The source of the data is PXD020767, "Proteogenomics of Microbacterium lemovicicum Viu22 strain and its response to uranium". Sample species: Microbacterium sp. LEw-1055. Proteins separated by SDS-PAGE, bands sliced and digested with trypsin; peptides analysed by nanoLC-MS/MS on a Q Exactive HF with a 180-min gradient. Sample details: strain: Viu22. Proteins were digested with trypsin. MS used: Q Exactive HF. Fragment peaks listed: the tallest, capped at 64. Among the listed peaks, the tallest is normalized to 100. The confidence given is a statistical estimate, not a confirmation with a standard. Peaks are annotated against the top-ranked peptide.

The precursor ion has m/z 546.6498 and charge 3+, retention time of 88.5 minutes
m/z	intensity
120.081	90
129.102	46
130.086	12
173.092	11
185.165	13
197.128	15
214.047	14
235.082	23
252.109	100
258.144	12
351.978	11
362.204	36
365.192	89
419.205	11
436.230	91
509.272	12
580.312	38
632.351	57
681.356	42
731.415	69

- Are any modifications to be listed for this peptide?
  No modification to report.

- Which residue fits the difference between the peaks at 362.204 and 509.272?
  Taking the difference yields 147.068, in agreement with phenylalanine (F), residue mass 147.068.

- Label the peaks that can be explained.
  m/z 362.204: y3
m/z 509.272: y4
m/z 580.312: y5
m/z 681.356: y6
m/z 252.109: b2
m/z 365.192: b3
m/z 436.230: b4
m/z 632.351: b6
m/z 731.415: b7
m/z 129.102: y1-H2O
m/z 130.086: y1-NH3
m/z 258.144: y2-NH3
m/z 173.092: y3-NH3 2+
m/z 235.082: b2-NH3
m/z 419.205: b4-NH3
m/z 197.128: int. PV
m/z 120.081: imm(F)

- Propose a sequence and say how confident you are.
  NHIAPVVLLTAFSQK (confidence 0.99)

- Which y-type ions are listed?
  y3, y4, y5 and y6.

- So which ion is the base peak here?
  The ion b2 accounts for m/z 252.109: the first 2 residues (NH), charge 1+.